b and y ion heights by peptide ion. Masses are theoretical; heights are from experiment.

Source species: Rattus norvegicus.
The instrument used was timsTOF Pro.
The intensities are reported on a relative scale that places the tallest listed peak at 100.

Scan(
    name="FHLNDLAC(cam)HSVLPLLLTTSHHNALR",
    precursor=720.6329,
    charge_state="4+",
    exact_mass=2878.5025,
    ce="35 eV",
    mzs=[598.269, 468.244, 809.414, 359.240, 285.135, 554.753, 647.803, 793.462, 935.481, 473.283, 374.204, 747.401, 736.920, 398.219, 971.440, 811.410, 1262.696, 704.346, 610.342, 834.433, 288.203, 627.289, 1149.612, 1407.684],
    intensities=[100, 99, 95, 90, 88, 82, 79, 74, 62, 61, 57, 52, 51, 49, 49, 44, 36, 31, 28, 25, 23, 23, 10, 7],
    label=["b10++", "y8++", "b14++", "y3", "b2", "b9++", "b11++", "y14++", "y8", "y4", "y6++", "y6", "y13++", "b3", "b8", "b7", "y11", "b12++", "y5", "y7", "y2", "b5", "y10", "b12"]
)

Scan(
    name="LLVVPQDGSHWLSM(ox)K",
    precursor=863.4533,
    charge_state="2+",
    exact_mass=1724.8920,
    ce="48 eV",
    mzs=[227.175, 381.180, 326.244, 822.472, 680.344, 425.312, 650.424, 961.456, 765.451, 1301.594, 1076.483, 1400.663, 494.264, 294.148],
    intensities=[100, 45, 42, 40, 39, 36, 31, 30, 27, 25, 17, 12, 7, 5],
    label=["b2", "y3", "b3", "b8", "y5", "b4", "b6", "y8", "b7", "y11", "y9", "y12", "y4", "y2"]
)

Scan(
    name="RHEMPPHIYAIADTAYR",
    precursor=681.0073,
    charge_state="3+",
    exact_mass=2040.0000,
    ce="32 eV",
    mzs=[443.211, 510.267, 616.803, 673.345, 581.285, 499.753, 744.386, 1043.516, 708.864, 554.250, 423.210, 696.331, 1156.600, 880.452, 809.415, 625.294],
    intensities=[100, 85, 59, 54, 52, 52, 37, 37, 32, 31, 29, 27, 22, 22, 12, 7],
    label=["b7++", "y4", "b10++", "b11++", "b9++", "b8++", "y13++", "y9", "b12++", "b4", "b3", "y6", "y10", "y8", "y7", "y5"]
)

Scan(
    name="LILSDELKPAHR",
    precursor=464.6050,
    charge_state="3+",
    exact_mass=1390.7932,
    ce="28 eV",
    mzs=[639.862, 583.320, 608.363, 480.268, 1165.632, 850.489, 965.516, 721.447],
    intensities=[100, 69, 64, 53, 50, 39, 35, 21],
    label=["y11++", "y10++", "y5", "y4", "y10", "y7", "y8", "y6"]
)

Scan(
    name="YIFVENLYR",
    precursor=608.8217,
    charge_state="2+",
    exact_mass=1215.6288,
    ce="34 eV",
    mzs=[694.352, 793.420, 940.489, 277.155, 424.223, 451.266, 565.309, 652.334, 1053.573],
    intensities=[100, 99, 89, 75, 69, 54, 40, 22, 14],
    label=["y5", "y6", "y7", "b2", "b3", "y3", "y4", "b5", "y8"]
)

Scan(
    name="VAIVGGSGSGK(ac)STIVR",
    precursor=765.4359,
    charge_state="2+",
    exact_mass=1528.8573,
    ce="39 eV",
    mzs=[1147.607, 284.197, 946.532, 1033.564, 488.319, 575.351, 1246.675, 387.271, 641.362, 274.187, 1090.585, 745.457, 955.521, 889.510, 1042.553, 728.394, 802.478, 497.308, 440.287, 383.265, 584.340, 1355.753],
    intensities=[100, 80, 69, 68, 64, 62, 62, 56, 53, 48, 44, 40, 40, 39, 34, 34, 30, 29, 28, 27, 24, 7],
    label=["y12", "b3", "y9", "y10", "y4", "y5", "y13", "y3", "b8", "y2", "y11", "y6", "b11", "y8", "b12", "b9", "y7", "b6", "b5", "b4", "b7", "b15"]
)